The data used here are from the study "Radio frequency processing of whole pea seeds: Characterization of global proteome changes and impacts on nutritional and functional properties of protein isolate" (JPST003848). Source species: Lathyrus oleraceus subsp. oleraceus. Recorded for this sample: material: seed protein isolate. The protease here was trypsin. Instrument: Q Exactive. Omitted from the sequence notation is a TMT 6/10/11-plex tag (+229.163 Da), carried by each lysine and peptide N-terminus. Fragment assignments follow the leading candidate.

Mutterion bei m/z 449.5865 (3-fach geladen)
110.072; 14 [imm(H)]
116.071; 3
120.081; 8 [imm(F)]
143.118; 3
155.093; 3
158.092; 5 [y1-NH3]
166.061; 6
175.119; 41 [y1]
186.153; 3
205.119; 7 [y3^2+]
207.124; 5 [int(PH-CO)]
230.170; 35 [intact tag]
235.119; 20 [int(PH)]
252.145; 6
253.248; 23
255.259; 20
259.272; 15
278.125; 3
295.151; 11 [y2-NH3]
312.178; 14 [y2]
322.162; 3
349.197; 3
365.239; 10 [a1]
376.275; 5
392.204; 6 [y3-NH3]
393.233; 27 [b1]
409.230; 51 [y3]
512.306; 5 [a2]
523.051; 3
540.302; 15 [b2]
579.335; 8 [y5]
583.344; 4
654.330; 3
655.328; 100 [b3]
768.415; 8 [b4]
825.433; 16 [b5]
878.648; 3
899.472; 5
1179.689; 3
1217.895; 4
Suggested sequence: YFDLGLPHR, probability 99%
Share of listed intensity explained: 77%; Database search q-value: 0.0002; Observed mass: 1345.738 Da